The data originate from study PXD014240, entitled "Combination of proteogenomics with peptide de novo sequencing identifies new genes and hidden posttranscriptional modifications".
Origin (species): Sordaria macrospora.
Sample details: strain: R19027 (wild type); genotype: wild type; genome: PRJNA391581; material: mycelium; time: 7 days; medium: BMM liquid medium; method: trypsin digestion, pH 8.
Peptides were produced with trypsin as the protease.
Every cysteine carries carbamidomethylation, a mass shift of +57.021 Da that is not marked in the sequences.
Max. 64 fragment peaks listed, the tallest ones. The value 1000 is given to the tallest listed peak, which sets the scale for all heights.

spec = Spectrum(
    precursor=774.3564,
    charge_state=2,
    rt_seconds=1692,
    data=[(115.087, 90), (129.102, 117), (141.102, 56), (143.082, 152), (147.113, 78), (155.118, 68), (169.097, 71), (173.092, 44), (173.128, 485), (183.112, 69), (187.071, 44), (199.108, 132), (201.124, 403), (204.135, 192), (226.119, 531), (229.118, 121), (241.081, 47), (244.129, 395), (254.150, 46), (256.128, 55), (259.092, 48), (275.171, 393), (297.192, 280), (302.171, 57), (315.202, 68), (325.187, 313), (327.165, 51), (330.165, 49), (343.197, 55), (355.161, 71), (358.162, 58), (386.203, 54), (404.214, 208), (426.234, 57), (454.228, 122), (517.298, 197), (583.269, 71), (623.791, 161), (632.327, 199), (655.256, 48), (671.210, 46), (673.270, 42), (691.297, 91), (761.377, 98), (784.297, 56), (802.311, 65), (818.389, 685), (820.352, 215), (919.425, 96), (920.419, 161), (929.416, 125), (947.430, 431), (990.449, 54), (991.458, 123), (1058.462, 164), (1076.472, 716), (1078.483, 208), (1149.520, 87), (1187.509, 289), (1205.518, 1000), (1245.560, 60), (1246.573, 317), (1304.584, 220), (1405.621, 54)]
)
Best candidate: AATVEEEGEDLEAGK - firm, 99%
Modifications: none; Elemental formula: C63H102N16O29; Mass error: -1.0 ppm; Share of listed intensity explained: 74%; Cleavages seen: 12 of 14; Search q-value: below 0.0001; Protein match: Uncharacterized protein (SMACR_01642, A0A8S9A276); Location: 284-298; Taxon: Sordaria macrospora; Precursor neutral mass: 1546.698 Da
Interpreted peaks:
147.113 → y1
204.135 → y2
275.171 → y3
404.214 → y4
517.298 → y5
632.327 → y6
818.389 → y8
947.430 → y9
1076.472 → y10
1205.518 → y11
1304.584 → y12
1405.621 → y13
143.082 → b2
244.129 → b3
343.197 → b4
129.102 → y1-H2O
386.203 → y4-H2O
929.416 → y9-H2O
1058.462 → y10-H2O
1187.509 → y11-H2O
226.119 → b3-H2O
325.187 → b4-H2O
454.228 → b5-H2O
583.269 → b6-H2O
115.087 → a2
315.202 → a4
173.092 → internal AT
173.128 → internal TV-CO
183.112 → internal TV-H2O
187.071 → internal EG
201.124 → internal TV
229.118 → internal VE
241.081 → internal EE-H2O
259.092 → internal EE
330.165 → internal TVE
358.162 → internal VEE